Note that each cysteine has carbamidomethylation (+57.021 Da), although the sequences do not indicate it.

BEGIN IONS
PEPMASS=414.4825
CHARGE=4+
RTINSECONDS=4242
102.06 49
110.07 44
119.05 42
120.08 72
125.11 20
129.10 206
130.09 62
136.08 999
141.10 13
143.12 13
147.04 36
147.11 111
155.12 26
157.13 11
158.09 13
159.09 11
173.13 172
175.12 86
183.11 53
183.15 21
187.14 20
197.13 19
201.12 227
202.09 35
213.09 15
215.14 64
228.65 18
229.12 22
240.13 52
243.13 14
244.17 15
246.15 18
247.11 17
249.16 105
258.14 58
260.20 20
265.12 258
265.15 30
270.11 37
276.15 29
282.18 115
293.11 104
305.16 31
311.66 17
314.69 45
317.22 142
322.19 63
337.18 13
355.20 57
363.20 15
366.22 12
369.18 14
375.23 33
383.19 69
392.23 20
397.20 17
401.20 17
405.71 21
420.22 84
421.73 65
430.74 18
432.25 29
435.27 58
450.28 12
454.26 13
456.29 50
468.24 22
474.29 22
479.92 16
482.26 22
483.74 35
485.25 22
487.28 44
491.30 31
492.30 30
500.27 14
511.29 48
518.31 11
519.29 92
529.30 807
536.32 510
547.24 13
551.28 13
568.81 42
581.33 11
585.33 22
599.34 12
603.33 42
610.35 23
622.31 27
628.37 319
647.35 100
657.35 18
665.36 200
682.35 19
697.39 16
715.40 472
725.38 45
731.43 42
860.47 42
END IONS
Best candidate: KFSGVYLEKEVVEK
Reliability: firm, 99%
PTMs: none
Theoretical neutral mass: 1653.8978 Da
Precursor mass error: +1.9 ppm
Matched intensity: 30%
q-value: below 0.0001
Source protein: Indolethylamine N-methyltransferase (Inmt, P40936)
Position in protein: 211-224
Taxon: Mus musculus
Observed mass: 1653.901 Da
Peak labels:
136.08 → immonium Y
129.10 → y1-H2O
147.11 → y1
519.29 → b5
420.22 → b4
120.08 → immonium F
421.73 → y7-H2O^2+
130.09 → y1-NH3
258.14 → y2-H2O
102.06 → immonium E
487.28 → y8^2+
731.43 → y6
860.47 → y7
603.33 → y5
568.81 → y9^2+
375.23 → y3
491.30 → a5
276.15 → y2
585.33 → y5-H2O
474.29 → y4
392.23 → a4
682.35 → b6
430.74 → y7^2+
363.20 → b3
500.27 → internal-LEKE
366.22 → y6^2+
Apparently also in the isolation window: LSVPDGLK/2 at m/z 414.74, with b2 201.12, y2 260.20, y3 317.22, y4 432.25, y5 529.30, y6 628.37, y7 715.40

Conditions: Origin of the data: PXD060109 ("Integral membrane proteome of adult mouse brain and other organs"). Sampled organism(s): Mus musculus. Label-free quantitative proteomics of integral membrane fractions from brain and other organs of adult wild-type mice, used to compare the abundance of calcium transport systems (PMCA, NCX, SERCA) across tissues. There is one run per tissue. Sample conditions: genotype: wild type; material: lung; extract: integral membrane fraction (carbonate-extracted); time: adult. Proteolysis: trypsin.